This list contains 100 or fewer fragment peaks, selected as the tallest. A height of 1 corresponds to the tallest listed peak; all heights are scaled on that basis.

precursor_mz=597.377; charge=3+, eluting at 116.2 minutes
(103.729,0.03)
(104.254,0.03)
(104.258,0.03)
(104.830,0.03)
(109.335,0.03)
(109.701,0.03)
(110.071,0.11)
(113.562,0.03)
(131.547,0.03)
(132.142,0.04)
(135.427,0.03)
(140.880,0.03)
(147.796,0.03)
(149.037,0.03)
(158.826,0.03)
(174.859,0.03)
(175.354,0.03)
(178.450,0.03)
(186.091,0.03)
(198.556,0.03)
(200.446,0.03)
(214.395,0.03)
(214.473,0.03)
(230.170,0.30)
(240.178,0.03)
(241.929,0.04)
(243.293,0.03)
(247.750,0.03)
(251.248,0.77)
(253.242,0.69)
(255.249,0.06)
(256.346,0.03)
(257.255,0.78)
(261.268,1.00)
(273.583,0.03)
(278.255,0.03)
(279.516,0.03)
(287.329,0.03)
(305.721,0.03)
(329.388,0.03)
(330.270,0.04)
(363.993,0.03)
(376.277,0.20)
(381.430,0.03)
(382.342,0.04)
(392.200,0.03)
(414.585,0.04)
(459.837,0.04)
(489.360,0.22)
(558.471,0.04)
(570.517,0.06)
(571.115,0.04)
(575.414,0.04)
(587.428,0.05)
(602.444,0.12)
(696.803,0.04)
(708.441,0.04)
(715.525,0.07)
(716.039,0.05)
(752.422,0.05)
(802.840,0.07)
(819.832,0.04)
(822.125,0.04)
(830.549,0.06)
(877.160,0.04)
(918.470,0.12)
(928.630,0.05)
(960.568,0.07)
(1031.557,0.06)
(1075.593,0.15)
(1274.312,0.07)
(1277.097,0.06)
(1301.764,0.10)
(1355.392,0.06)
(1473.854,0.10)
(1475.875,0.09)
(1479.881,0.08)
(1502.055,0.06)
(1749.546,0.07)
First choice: [+229.1629]-K[+229.1629]C[+57.0215]VNDLLLK[+229.1629] [fairly high, 90%]
Modifications: a TMT 6/10/11-plex tag on the N-terminus, a TMT 6/10/11-plex tag on K1, carbamidomethylation on C2 and a TMT 6/10/11-plex tag on K9; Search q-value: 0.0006; Taxon: Mytilus galloprovincialis; Observed mass: 1789.109 Da; Stretches of unproven order: C2-N4
What each peak is:
cleaved tag: 230.170
y1: 376.277
y2: 489.360
b1: 587.428
y3: 602.444
y4: 715.525
y5: 830.549
b4: 960.568
b5: 1075.593
b7: 1301.764

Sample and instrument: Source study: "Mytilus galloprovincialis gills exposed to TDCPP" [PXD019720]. The sample was obtained from Mytilus galloprovincialis. The sample: run type: fraction series; material: gills; mixed conditions: control, solvent control (acetone) and TDCPP 10 µg/L at 7 and 28 days; extract: high pH reversed-phase peptide fraction; fraction: fraction 7. Digest: trypsin. The instrument in this experiment was LTQ Orbitrap Elite.